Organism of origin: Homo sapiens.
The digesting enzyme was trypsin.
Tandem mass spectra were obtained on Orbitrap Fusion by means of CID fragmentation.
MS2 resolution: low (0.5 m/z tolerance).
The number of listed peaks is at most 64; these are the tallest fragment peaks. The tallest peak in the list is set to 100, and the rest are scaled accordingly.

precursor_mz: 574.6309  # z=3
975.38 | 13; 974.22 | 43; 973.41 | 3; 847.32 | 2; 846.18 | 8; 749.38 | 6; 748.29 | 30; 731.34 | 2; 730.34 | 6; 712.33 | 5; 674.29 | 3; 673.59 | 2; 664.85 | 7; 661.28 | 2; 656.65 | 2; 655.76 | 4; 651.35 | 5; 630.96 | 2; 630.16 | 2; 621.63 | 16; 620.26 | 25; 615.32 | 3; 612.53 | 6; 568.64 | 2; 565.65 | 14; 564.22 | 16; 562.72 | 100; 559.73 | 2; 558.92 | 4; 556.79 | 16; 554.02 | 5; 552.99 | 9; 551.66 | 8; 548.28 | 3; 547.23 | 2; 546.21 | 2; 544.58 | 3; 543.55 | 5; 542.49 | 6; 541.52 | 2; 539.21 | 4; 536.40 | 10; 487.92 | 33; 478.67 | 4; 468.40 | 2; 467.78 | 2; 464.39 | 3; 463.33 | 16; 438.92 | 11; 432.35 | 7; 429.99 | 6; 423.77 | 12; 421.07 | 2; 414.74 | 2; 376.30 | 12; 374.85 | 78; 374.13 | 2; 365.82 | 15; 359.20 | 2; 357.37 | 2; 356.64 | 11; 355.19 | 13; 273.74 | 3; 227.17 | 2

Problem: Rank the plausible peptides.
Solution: (tmt)-NM(ox)EPEQPSTSK(tmt), 0.99

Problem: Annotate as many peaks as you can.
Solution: 365.82 -> y5-H2O(2+) | 374.85 -> y5(2+) | 376.30 -> y1 | 423.77 -> b5(2+) | 438.92 -> y6(2+) | 463.33 -> y2 | 464.39 -> y2 13C | 487.92 -> b6(2+) | 536.40 -> b7(2+) | 547.23 -> y3-NH3 | 551.66 -> y8(2+) | 564.22 -> y3 | 620.26 -> b3 | 651.35 -> y4 | 730.34 -> y5-H2O | 731.34 -> y5-H2O 13C | 748.29 -> y5 | 749.38 -> y5 13C | 846.18 -> b5 | 847.32 -> b5 13C | 974.22 -> b6 | 975.38 -> b6 13C